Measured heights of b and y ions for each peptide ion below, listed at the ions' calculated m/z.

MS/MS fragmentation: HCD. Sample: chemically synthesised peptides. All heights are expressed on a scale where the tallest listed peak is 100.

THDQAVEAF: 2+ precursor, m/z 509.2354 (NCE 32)
166.0863	100	y1+
237.1234	36	y2+
239.1139	12	b2+
277.1219	3	b5++
326.6561	3	b6++
354.1408	9	b3+
366.1660	2	y3+
391.1774	2	b7++
482.1994	17	b4+
553.2365	66	b5+
652.3049	45	b6+
781.3475	54	b7+
852.3846	18	b8+

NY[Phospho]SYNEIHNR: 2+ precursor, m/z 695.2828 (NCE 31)
175.1190	18	y1+
289.1619	42	y2+
358.0799	76	b2+
426.2208	79	y3+
445.1119	26	b3+
473.2305	3	y7++
516.7465	18	y8++
539.3049	51	y4+
608.1752	2	b4+
638.2614	25	y9++
668.3475	34	y5+
722.2181	3	b5+
782.3904	59	y6+
851.2607	13	b6+
945.4537	48	y7+
1032.4857	100	y8+
1275.5154	3	y9+

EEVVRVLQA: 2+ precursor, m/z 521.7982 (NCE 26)
218.1135	51	y2+
259.0925	57	b2+
331.1976	14	y3+
358.1609	10	b3+
586.3671	48	y5+
613.3304	12	b5+
685.4355	75	y6+
712.3988	13	b6+
784.5040	100	y7+
825.4828	68	b7+

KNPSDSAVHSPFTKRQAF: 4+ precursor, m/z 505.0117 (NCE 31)
166.0863	10	y1+
243.1452	13	b2+
325.1927	2	y5++
374.1842	5	b11+++
375.7165	3	y6++
406.8841	31	y10+++
439.9069	10	y11+++
449.2507	5	y7++
463.5860	3	y12+++
468.7303	5	b9++
492.5966	21	y13+++
497.7771	24	y8++
499.5879	6	b14+++
512.2463	3	b10++
521.2831	8	y4+
541.2931	35	y9++
542.2569	13	b5+
559.9496	5	y15+++
592.3005	100	y16+++
609.8226	56	y10++
617.9869	3	b17+++
629.2889	8	b6+
630.3149	13	y17+++
634.3069	6	b12++
649.3780	8	y5+
659.3568	16	y11++
694.8753	8	y12++
700.3260	19	b7+
738.3913	10	y13++
750.4257	10	y6+
795.9048	16	y14++
799.3945	8	b8+
839.4208	27	y15++
897.4941	2	y7+
994.5469	19	y8+
1081.5789	6	y9+

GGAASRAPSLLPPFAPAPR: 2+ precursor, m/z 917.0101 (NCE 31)
175.1190	19	y1+
186.0873	6	b3+
257.1244	6	b4+
272.1717	12	y2+
440.2616	19	y4+
500.2576	31	b6+
571.2947	19	b7+
697.3830	12	b15++
745.4355	6	y14++
755.4199	12	y7+
788.9515	6	y15++
852.4727	100	y8+
868.4636	12	b10+
965.5567	12	y9+
981.5476	69	b11+
1262.7256	75	y12+
1322.7216	12	b14+
1333.7627	50	y13+
1393.7587	38	b15+
1561.8485	12	b17+